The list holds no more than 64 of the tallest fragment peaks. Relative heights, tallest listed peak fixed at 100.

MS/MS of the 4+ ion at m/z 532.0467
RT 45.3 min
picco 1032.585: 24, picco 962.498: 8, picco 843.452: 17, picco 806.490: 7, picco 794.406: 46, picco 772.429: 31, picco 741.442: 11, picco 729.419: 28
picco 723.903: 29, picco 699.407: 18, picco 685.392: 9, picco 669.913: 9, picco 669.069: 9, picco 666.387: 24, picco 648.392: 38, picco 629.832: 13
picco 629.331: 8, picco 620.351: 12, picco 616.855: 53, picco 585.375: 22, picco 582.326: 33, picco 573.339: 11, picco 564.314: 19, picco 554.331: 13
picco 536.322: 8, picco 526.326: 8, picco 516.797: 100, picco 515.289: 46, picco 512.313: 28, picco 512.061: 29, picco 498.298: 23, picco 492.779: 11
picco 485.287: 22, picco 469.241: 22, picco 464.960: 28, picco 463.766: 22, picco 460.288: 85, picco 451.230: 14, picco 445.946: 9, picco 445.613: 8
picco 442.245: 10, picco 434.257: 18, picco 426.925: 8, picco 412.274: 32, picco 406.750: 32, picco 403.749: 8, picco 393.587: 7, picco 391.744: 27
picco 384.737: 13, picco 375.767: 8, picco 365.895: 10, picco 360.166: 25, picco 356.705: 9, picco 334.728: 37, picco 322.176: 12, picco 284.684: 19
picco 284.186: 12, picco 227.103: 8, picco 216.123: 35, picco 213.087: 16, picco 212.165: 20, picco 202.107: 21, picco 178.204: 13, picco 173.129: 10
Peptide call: LPNGSLPDVSLPEKKAGQKF, 0.90
Modifications: none; Mass error: -0.1 ppm; Explained intensity: 36%; From protein: Uncharacterized protein (LOC112272658, A0A2K1IX92); Neutral mass: 2124.158 Da; Residues whose order the peaks leave open: L1-S5, P12-E13, K14-F20
Marked peaks:
403.749	y7^2
451.230	b5-H2O
469.241	b5
515.289	y14^3
516.797	y9^2
554.331	a6
564.314	b6-H2O
573.339	y10^2
582.326	b6
616.855	y11^2
666.387	y12^2
723.903	y13^2
772.429	y14^2
794.406	b8
806.490	y7
962.498	b10-H2O
1032.585	y9

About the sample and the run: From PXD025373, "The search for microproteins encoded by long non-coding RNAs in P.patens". Sampled organism(s): Physcomitrium patens. Peptidomic mass spectrometry of the moss Physcomitrella patens was used to validate translation of small open reading frames predicted in long non-coding RNAs. Keep in mind that nobody digested this sample with a protease before measuring it. The measurements used Q Exactive HF as the mass spectrometer and HCD for fragmentation.